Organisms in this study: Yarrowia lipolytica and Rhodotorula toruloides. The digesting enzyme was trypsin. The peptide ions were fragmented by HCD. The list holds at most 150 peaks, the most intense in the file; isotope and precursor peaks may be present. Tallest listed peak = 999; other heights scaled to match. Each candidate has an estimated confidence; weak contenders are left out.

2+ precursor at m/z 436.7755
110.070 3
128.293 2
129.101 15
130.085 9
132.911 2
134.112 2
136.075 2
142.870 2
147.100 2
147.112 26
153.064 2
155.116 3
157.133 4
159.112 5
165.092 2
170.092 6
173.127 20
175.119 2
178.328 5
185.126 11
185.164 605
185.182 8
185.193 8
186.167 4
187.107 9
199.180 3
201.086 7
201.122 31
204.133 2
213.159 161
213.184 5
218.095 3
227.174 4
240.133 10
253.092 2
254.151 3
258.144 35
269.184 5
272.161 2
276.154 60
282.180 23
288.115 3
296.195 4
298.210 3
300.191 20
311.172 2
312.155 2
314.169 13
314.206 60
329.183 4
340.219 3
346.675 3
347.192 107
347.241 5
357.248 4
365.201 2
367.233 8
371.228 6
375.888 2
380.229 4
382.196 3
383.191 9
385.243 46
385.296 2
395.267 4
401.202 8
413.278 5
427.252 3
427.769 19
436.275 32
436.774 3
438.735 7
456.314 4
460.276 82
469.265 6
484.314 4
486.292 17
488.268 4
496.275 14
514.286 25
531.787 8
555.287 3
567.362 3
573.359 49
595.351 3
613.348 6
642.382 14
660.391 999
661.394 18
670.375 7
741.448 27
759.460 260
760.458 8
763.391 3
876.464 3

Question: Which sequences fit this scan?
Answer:
1. IVSLLAEK (99%)

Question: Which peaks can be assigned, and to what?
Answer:
129.10,y1-H2O
130.09,y1-NH3
147.11,y1
157.13,internal LA-CO
159.11,internal VS-CO
173.13,internal SL-CO
185.13,internal LA
185.16,a2
186.17,a2 isotope
187.11,internal VS
199.18,internal LL-CO
201.09,internal AE
201.12,internal SL
213.16,b2
227.17,internal LL
258.14,y2-H2O
276.15,y2
282.18,b3-H2O
296.20,internal SLL-H2O
298.21,internal LLA
300.19,b3
314.17,internal LAE
314.21,internal SLL
329.18,y3-H2O
347.19,y3
371.23,y7-H2O++
380.23,y7++
385.24,internal SLLA
395.27,b4-H2O
413.28,b4
427.25,internal LLAE
427.77,precursor-H2O++
436.77,precursor++
460.28,y4
573.36,y5
642.38,y6-H2O
660.39,y6
661.39,y6 isotope
741.45,y7-H2O
759.46,y7
760.46,y7 isotope